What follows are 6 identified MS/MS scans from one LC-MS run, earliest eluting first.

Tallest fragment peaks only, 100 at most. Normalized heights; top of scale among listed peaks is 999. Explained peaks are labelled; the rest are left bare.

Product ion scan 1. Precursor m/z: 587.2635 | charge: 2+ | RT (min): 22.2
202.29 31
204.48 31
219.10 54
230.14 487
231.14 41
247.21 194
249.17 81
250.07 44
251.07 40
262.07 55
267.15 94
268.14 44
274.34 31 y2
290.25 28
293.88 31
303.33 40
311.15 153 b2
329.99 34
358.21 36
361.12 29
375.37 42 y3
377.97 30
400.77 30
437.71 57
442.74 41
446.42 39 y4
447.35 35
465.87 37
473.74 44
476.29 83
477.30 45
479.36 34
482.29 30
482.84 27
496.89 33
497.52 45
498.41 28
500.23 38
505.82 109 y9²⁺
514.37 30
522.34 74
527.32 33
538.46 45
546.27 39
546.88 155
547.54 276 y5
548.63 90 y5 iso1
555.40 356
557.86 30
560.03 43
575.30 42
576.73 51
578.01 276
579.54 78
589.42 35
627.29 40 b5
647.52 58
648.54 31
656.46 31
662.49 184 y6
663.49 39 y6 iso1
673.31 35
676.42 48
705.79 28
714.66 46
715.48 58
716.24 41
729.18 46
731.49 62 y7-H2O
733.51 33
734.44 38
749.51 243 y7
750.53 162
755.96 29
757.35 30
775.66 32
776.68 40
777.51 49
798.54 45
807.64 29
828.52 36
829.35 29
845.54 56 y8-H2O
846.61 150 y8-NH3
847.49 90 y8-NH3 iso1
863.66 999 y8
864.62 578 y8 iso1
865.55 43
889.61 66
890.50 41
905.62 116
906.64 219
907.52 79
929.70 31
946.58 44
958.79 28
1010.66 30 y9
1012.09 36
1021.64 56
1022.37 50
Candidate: YM(ox)NSDTATVR (prob. 99%)
Modifications: oxidation on M2
Chemical formula: C47H76N14O19S
Precursor error: -0.6 ppm
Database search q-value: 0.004
Observed mass: 1172.512 Da
Residues whose order the peaks leave open: V9-R10

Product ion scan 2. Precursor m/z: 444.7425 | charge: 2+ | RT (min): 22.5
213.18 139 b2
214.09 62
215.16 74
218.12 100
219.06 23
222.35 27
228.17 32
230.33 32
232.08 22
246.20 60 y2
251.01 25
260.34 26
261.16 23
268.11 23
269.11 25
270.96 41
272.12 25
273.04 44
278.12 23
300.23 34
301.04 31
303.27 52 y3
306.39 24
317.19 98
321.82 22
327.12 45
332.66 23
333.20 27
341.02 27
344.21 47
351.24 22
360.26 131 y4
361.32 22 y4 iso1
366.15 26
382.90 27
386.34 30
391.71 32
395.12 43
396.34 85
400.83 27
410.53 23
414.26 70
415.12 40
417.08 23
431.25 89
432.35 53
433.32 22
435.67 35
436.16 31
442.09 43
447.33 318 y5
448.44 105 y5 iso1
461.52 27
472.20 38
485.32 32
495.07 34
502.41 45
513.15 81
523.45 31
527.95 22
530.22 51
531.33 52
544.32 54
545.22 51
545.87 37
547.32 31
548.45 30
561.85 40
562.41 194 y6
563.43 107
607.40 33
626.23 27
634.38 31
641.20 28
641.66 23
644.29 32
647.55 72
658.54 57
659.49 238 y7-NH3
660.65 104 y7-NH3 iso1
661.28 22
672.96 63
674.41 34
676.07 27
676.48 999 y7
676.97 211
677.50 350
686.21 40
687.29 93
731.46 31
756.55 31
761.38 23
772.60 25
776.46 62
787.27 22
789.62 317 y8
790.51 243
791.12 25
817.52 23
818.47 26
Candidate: VLNDSGGVK (prob. 95%)
Modifications: none
Chemical formula: C37H65N11O14
Precursor error: -0.9 ppm
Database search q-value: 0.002
Observed mass: 887.470 Da
Residues whose order the peaks leave open: V8-K9

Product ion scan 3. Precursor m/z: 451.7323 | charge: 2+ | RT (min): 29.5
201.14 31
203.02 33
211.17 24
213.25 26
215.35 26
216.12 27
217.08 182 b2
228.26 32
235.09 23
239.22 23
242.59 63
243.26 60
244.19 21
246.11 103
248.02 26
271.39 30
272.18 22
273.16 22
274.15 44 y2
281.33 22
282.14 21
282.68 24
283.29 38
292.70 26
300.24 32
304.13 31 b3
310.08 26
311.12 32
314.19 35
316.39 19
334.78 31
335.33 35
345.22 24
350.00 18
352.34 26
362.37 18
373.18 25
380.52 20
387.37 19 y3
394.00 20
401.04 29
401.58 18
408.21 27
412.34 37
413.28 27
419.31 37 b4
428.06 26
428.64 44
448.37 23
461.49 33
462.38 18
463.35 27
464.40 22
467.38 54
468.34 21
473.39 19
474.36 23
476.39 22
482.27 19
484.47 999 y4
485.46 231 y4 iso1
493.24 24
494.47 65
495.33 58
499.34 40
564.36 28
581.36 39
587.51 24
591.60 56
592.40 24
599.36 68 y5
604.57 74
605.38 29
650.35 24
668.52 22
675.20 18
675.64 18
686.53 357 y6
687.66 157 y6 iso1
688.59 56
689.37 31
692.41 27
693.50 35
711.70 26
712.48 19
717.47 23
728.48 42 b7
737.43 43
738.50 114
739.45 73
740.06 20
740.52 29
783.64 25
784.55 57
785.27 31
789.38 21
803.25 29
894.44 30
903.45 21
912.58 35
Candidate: SESDPLVR (prob. 99%)
Modifications: none
Chemical formula: C37H63N11O15
Precursor error: -0.5 ppm
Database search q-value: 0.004
Observed mass: 901.450 Da
Residues whose order the peaks leave open: S1-E2

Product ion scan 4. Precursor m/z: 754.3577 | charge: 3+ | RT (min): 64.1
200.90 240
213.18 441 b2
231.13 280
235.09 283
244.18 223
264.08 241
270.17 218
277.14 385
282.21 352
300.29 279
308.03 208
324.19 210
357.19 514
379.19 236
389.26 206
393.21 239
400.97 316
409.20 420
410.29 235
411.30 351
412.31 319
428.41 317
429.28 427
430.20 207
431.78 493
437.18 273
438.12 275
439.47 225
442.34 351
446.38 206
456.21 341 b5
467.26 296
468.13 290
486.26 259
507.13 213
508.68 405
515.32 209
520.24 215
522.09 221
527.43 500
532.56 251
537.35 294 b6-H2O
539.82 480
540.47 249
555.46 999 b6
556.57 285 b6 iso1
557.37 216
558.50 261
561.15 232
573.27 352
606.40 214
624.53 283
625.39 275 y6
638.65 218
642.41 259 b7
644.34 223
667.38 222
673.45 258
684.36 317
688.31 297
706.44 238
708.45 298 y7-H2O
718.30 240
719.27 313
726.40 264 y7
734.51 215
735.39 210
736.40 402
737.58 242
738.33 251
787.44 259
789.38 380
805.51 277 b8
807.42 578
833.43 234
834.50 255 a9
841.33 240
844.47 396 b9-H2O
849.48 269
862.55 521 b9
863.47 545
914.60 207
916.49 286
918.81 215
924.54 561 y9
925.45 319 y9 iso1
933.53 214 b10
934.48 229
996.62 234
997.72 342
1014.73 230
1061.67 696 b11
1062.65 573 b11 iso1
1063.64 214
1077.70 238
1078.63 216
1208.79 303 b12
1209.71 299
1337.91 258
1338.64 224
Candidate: VLGADVSYGAQFEPTTEGSYAV (prob. 99%)
Modifications: none
Chemical formula: C101H149N23O36
Precursor error: -1.0 ppm
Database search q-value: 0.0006
Observed mass: 2260.051 Da
Residues whose order the peaks leave open: V1-L2, G3-D5, P14-T15, E17-V22

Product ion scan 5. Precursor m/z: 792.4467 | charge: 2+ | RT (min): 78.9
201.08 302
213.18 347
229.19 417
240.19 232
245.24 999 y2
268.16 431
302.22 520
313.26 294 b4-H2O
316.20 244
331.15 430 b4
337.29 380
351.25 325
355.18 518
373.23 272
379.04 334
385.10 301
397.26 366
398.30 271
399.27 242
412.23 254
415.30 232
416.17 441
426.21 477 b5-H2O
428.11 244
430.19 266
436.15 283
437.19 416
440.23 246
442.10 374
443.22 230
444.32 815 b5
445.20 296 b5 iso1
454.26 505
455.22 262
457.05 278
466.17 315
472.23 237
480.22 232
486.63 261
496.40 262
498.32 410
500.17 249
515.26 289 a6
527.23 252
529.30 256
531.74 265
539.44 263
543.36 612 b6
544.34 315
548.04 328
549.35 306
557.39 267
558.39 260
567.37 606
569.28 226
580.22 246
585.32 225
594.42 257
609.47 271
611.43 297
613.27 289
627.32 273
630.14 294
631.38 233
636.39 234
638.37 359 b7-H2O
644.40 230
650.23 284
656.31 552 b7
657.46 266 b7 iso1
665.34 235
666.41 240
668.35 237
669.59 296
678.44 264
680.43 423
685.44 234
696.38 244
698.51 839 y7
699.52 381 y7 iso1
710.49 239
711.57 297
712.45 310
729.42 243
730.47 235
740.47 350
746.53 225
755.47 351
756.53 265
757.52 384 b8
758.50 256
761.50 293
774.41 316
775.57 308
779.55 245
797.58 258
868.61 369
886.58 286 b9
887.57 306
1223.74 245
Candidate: GASDIVLTEPGLSVII (prob. 99%)
Modifications: none
Chemical formula: C71H122N16O24
Precursor error: -1.9 ppm
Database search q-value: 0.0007
Observed mass: 1582.879 Da
Residues whose order the peaks leave open: G1-D4, P10-V14

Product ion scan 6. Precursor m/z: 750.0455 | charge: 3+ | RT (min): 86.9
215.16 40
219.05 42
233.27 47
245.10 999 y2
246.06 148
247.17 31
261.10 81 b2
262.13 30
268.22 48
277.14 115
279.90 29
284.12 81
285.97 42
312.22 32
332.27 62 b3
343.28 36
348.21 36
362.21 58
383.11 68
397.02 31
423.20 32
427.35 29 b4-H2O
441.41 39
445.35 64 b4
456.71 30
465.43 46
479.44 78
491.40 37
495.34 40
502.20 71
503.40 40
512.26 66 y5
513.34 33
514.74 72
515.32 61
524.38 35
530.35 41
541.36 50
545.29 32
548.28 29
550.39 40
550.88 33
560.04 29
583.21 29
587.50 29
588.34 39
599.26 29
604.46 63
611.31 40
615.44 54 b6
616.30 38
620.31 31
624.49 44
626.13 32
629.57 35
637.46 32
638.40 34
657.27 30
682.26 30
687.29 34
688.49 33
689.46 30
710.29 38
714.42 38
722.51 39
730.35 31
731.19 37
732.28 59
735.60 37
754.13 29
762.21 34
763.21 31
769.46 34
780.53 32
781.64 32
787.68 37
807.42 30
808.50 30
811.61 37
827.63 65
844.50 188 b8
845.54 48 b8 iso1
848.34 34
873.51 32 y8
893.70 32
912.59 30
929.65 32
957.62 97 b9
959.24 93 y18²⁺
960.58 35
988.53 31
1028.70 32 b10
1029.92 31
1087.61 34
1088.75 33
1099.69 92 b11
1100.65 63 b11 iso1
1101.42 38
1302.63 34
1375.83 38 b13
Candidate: M(ox)LALGIDNIAAFEFVDAPVPE (prob. 99%)
Modifications: oxidation on M1
Chemical formula: C103H158N22O32S
Precursor error: +0.6 ppm
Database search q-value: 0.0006
Observed mass: 2247.115 Da
Residues whose order the peaks leave open: M1-L2, G5-I6, D7-N8, F12-E13, F14-D16, A17-V19, P20-E21

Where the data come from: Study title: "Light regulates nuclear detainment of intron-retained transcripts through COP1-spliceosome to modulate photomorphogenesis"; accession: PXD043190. The sample was sourced from Arabidopsis thaliana. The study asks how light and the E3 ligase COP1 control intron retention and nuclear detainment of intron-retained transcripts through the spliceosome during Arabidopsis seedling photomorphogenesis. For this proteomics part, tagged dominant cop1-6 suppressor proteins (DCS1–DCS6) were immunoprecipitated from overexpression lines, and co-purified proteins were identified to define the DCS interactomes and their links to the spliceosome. The sample: genotype: DCS4 overexpression (Flag tag); treatment: immunoprecipitation bait DCS4 (Flag tag). Enzyme used for proteolysis: trypsin. Mass spectrometer: Orbitrap Fusion. Fragmentation method: HCD. MS2 resolution: low (0.5 m/z tolerance).